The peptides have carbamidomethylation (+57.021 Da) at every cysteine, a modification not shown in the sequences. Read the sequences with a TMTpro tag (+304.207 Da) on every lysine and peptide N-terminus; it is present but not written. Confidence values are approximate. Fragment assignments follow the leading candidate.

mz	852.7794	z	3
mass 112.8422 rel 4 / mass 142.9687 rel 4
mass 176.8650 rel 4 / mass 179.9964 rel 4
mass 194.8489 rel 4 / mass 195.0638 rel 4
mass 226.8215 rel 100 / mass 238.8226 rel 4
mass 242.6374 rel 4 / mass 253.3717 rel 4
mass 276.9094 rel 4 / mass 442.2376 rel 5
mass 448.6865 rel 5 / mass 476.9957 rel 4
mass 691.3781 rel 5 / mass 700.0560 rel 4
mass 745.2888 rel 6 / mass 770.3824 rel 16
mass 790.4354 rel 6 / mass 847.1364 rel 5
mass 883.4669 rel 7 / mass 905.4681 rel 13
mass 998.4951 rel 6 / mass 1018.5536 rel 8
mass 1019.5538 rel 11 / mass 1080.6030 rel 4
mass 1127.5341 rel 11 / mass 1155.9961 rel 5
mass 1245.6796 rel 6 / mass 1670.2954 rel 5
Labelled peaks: {"y(6)": 691.38, "y(7) +V": 790.44, "y(8) +D": 905.47, "y(9) +L": 1018.55, "y(11) +NL": 1245.68, "b(4)": 770.38, "b(5) +I": 883.47, "b(6) +D": 998.50, "b(7) +E": 1127.53}
Rank 1: GYMNIDELANLLDVSTQTVR
Match confidence: 90%
Modified residues: only the fixed ones
Elemental formula: C104[13C]7H183N27[15N]2O37S
Explained intensity: 29%
Measured neutral mass: 2555.316 Da

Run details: Digestion was done with trypsin. MS used: Orbitrap Fusion Lumos.